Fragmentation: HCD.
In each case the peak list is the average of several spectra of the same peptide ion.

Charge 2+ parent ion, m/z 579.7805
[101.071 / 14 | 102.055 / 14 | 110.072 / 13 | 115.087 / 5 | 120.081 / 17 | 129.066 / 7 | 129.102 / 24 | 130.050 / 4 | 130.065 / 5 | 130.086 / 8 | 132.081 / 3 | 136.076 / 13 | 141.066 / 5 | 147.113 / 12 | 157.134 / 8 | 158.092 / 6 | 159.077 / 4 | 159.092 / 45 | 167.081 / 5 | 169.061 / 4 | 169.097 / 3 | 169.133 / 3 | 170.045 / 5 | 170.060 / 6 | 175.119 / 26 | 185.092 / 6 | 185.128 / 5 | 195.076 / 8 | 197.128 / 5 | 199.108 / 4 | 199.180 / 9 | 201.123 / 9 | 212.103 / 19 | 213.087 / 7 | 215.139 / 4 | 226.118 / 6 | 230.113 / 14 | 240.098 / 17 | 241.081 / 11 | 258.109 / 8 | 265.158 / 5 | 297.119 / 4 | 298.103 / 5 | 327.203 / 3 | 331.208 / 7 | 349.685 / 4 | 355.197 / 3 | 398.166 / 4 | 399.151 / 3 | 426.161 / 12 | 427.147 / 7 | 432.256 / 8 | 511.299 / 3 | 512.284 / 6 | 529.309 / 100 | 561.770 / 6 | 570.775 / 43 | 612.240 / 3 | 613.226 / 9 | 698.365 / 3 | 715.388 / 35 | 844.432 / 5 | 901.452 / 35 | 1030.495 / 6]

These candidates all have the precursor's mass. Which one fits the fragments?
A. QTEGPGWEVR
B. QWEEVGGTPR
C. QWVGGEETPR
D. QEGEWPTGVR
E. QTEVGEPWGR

QEGEWPTGVR, choice D. Matching b and y ions: 3 for A, 4 for B, 3 for C, 10 for D and 3 for E.

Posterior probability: 99%
What each peak is:
  101.071 a1
  102.055 E immonium
  141.066 internal TG-H2O
  158.092 y1-NH3
  159.077 internal TG
  159.092 W immonium
  175.119 y1
  199.108 internal PT
  230.113 a2
  240.098 b2-H2O
  241.081 b2-NH3
  258.109 b2
  265.158 y5²⁺
  297.119 b3-H2O
  298.103 b3-NH3
  331.208 y3
  349.685 y6-NH3²⁺
  355.197 internal PTGV
  426.161 b4-H2O
  427.147 b4-NH3
  432.256 y4
  511.299 y5-H2O
  512.284 y5-NH3
  529.309 y5
  570.775 precursor-H2O²⁺
  612.240 b5-H2O
  613.226 b5-NH3
  698.365 y6-NH3
  715.388 y6
  844.432 y7
  901.452 y8
  1030.495 y9